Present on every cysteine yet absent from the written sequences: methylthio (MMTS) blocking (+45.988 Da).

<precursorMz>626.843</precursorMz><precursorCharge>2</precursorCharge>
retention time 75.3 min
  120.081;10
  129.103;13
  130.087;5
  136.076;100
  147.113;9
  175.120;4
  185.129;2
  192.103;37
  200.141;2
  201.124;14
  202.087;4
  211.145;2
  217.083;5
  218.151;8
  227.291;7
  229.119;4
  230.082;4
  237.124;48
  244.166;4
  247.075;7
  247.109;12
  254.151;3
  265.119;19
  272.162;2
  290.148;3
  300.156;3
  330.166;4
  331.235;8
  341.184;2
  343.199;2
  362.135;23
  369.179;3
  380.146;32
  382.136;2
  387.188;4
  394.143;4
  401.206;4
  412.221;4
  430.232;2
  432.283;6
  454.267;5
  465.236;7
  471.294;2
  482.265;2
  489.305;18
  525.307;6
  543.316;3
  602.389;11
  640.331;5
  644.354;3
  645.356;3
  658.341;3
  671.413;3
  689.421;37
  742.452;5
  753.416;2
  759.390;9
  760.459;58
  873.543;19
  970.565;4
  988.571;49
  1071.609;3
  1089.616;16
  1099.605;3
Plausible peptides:
1. YTDIASLGTLAK | 99%
PTMs: none; Formula: C56H93N13O19; Intensity explained: 79%; Backbone bonds with an ion: 11 of 11; Residues the ladder does not order: none
Explained peaks: y1 at 147.11 | y2 at 218.15 | y3 at 331.24 | y4 at 432.28 | y5 at 489.31 | y6 at 602.39 | y7 at 689.42 | y8 at 760.46 | y9 at 873.54 | y10 at 988.57 | y11 at 1089.62 | b2 at 265.12 | b3 at 380.15 | y1-H2O at 129.10 | y1-NH3 at 130.09 | y2-H2O at 200.14 | y2-NH3 at 201.12 | y5-H2O at 471.29 | y7-H2O at 671.41 | y8-H2O at 742.45 | y10-H2O at 970.57 | y11-H2O at 1071.61 | b2-H2O at 247.11 | b3-H2O at 362.14 | a2 at 237.12 | internal IA at 185.13 | internal TD at 217.08 | internal DI at 229.12 | internal IAS-H2O at 254.15 | internal IAS at 272.16 | internal DIA at 300.16 | internal TDI at 330.17 | internal GTLA at 343.20 | internal DIAS at 387.19 | internal TDIA at 401.21 | immonium Y at 136.08

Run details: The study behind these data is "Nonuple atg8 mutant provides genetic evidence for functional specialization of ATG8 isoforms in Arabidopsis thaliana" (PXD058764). Material from Arabidopsis thaliana was analysed. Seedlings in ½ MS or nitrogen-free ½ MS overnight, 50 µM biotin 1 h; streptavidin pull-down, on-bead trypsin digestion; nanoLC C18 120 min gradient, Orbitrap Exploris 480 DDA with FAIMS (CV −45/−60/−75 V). Experimental condition: strain: Col-0; material: seedlings, 7-day-old; extract: streptavidin pull-down of biotinylated proteins, on-bead trypsin digest. Proteins were proteolysed with trypsin. Data were collected with HCD fragmentation on Orbitrap Exploris 480.